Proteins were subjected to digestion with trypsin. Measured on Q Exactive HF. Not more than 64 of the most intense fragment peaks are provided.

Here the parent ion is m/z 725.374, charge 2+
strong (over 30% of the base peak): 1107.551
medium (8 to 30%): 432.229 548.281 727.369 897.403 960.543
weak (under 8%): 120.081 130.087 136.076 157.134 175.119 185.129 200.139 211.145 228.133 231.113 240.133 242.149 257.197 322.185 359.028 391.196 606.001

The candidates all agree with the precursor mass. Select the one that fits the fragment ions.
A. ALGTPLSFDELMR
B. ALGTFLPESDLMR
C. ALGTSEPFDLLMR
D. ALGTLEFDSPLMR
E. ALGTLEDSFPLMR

Choice A, ALGTPLSFDELMR. Number of matched b and y ions: 6 for A, 4 for B, 4 for C, 4 for D and 4 for E.

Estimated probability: 0.99
Peak labels: imm. F at 120.081 | a2+ at 157.134 | y1+ at 175.119 | b2+ at 185.129 | int PL at 211.145 | b3+ at 242.149 | y4+ at 548.281 | y7+ at 897.403 | y9+ at 1107.551